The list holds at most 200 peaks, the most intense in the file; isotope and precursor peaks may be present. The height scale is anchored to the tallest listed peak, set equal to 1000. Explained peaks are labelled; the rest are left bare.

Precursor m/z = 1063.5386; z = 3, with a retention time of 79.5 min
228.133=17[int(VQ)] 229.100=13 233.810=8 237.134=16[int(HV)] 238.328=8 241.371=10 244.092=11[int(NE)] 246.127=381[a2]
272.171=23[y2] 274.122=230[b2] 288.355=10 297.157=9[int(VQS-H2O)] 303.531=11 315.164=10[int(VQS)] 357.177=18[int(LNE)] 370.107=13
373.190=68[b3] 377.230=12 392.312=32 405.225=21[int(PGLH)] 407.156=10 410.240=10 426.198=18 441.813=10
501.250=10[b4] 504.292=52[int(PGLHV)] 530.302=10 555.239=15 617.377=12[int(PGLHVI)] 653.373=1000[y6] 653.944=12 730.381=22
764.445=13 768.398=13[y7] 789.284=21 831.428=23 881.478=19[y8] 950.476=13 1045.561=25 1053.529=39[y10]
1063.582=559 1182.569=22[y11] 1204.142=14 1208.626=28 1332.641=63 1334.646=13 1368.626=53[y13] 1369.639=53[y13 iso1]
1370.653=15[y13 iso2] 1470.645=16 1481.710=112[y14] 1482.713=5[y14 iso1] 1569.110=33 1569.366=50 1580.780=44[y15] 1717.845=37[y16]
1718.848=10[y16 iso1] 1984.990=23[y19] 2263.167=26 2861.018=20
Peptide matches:
- C[Carbamidomethyl]IVQSLNEIFPGLHVIGEEGDLDPGNLPR - 0.99
Mods: carbamidomethylation on C1 | Theoretical neutral mass: 3187.5972 Da | Mass error: -1.0 ppm | Bond coverage: 14 of 28 | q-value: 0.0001 | From protein: 3'(2'),5'-bisphosphate nucleotidase 1 (G4V7H0) | Measured neutral mass: 3187.594 Da

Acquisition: Taxon: Schistosoma mansoni. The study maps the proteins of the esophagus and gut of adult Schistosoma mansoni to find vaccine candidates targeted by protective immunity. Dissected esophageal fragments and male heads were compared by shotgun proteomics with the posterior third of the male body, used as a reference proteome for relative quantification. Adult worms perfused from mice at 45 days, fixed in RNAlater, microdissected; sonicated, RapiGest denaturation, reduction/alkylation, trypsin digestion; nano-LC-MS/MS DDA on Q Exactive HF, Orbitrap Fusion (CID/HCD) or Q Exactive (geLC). Sample details: material: esophageal fragment; time: adult, 45 days after mouse infection. Enzyme used for proteolysis: trypsin.